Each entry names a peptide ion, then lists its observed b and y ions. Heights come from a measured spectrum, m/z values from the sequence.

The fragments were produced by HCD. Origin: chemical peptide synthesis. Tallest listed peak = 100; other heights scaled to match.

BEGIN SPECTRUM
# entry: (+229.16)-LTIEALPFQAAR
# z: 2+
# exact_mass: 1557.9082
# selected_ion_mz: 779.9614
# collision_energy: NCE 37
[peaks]
  (175.119 | 53) [y1]
  (246.156 | 7) [y2]
  (317.193 | 9) [y3]
  (343.254 | 80) [b1]
  (345.190 | 4) [y6(2+)]
  (444.302 | 59) [b2]
  (557.386 | 24) [b3]
  (592.320 | 3) [y5]
  (686.429 | 63) [b4]
  (689.373 | 51) [y6]
  (757.466 | 100) [b5]
  (802.457 | 17) [y7]
  (870.550 | 91) [b6]
  (873.494 | 48) [y8]
  (967.603 | 3) [b7]
  (1002.537 | 39) [y9]
  (1114.671 | 8) [b8]
  (1115.621 | 31) [y10]
  (1216.668 | 66) [y11]
  (1242.729 | 3) [b9]
  (1313.767 | 3) [b10]
END SPECTRUM

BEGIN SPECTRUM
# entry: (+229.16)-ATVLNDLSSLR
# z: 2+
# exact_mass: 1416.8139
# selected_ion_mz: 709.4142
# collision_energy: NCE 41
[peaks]
  (175.119 | 66) [y1]
  (288.203 | 10) [y2]
  (301.207 | 39) [b1]
  (375.235 | 7) [y3]
  (402.255 | 48) [b2]
  (462.267 | 10) [y4]
  (501.323 | 62) [b3]
  (575.351 | 100) [y5]
  (614.407 | 37) [b4]
  (690.378 | 8) [y6]
  (728.450 | 15) [b5]
  (804.421 | 9) [y7]
  (843.477 | 76) [b6]
  (917.505 | 14) [y8]
  (956.561 | 7) [b7]
  (1016.573 | 8) [y9]
  (1043.593 | 5) [b8]
  (1117.621 | 13) [y10]
  (1130.625 | 2) [b9]
END SPECTRUM

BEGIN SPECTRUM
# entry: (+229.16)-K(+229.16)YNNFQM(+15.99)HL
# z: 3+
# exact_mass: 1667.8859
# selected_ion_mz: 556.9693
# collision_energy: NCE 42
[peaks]
  (132.102 | 1) [y1]
  (269.161 | 31) [y2]
  (294.218 | 8) [b1(2+)]
  (375.749 | 7) [b2(2+)]
  (416.196 | 1) [y3]
  (432.771 | 24) [b3(2+)]
  (489.792 | 100) [b4(2+)]
  (563.326 | 61) [b5(2+)]
  (587.428 | 3) [b1]
  (627.356 | 72) [b6(2+)]
  (700.873 | 2) [b7(2+)]
  (864.534 | 2) [b3]
  (978.577 | 3) [b4]
  (1125.646 | 3) [b5]
END SPECTRUM

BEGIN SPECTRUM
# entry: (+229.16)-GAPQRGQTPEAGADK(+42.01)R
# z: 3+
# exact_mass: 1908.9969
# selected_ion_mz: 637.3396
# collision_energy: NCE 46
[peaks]
  (175.119 | 35) [y1]
  (287.192 | 18) [b1]
  (345.224 | 100) [y2]
  (358.229 | 50) [b2]
  (370.224 | 2) [b5(2+)]
  (398.735 | 2) [b6(2+)]
  (443.225 | 4) [y8(2+)]
  (455.282 | 2) [b3]
  (462.764 | 2) [b7(2+)]
  (513.288 | 3) [b8(2+)]
  (583.340 | 12) [b4]
  (588.310 | 6) [y5]
  (626.336 | 10) [b10(2+)]
  (659.347 | 12) [y6]
  (661.854 | 3) [b11(2+)]
  (690.365 | 4) [b12(2+)]
  (788.390 | 4) [y7]
  (796.463 | 3) [b6]
  (868.450 | 3) [b15(2+)]
  (885.442 | 11) [y8]
  (986.490 | 2) [y9]
  (1171.570 | 2) [y11]
END SPECTRUM

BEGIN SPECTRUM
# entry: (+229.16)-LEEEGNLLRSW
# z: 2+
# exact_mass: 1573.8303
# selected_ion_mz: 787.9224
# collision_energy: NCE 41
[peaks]
  (205.097 | 9) [y1]
  (292.129 | 11) [y2]
  (343.254 | 23) [b1]
  (448.230 | 8) [y3]
  (472.297 | 27) [b2]
  (561.314 | 5) [y4]
  (601.339 | 28) [b3]
  (642.361 | 10) [b9(2+)]
  (674.398 | 5) [y5]
  (685.878 | 3) [b10(2+)]
  (730.382 | 24) [b4]
  (787.404 | 35) [b5]
  (845.463 | 29) [y7]
  (901.446 | 100) [b6]
  (974.505 | 18) [y8]
  (1014.531 | 27) [b7]
  (1103.548 | 18) [y9]
  (1127.615 | 8) [b8]
  (1232.591 | 28) [y10]
END SPECTRUM